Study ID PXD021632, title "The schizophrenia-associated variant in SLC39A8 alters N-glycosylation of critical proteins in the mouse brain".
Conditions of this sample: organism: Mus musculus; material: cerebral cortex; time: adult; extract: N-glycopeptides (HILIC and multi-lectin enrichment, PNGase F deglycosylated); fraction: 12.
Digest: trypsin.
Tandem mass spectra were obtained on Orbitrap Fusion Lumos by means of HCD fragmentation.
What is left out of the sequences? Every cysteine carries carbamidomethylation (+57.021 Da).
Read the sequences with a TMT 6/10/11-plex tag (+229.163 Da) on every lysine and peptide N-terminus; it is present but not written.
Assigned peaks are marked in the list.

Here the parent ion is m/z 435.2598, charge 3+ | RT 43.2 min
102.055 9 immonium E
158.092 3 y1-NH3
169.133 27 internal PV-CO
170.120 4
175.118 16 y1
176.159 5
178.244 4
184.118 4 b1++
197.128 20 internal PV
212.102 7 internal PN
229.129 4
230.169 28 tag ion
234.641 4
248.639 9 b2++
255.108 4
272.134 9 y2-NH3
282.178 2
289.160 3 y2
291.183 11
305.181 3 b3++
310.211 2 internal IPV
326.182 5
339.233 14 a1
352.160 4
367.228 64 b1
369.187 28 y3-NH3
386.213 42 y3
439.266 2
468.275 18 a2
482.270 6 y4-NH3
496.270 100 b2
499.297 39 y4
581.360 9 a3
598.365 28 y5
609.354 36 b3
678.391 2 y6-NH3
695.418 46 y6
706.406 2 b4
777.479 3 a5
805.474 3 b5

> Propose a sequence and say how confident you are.
HEIPVLPNR
Estimated probability: 0.99

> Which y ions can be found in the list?
y1, y2, y3, y4, y5 and y6.

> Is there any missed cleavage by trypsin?
Missed sites: 0.